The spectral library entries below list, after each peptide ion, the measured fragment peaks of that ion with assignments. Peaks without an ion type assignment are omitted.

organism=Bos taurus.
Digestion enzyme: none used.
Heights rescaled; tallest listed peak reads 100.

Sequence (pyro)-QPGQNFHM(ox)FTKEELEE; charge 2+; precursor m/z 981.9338
[259.092,2] = y2-H2O
[372.175,1] = y3-H2O
[508.212,2] = b5
[655.284,2] = b6
[776.362,1] = y6
[792.340,3] = b7
[939.373,2] = b8
[1024.478,1] = y8
[1086.441,4] = b9
[1169.474,2] = b10-H2O
[1171.504,2] = y9
[1187.495,6] = b10
[1251.591,1] = b11-CH4SO
[1308.574,2] = y10
[1315.580,2] = b11
[1427.612,2] = b12-NH3
[1444.623,3] = b12
[1509.670,3] = b13-CH4SO
[1556.656,3] = b13-NH3
[1573.666,10] = b13
[1622.761,2] = b14-CH4SO
[1658.759,4] = a14
[1686.754,5] = b14
[1754.768,3] = y14
[1798.786,4] = b15-NH3
[1815.796,8] = b15
[1834.801,1] = y15-NH3
[1962.845,100] = p
P(correct): 99%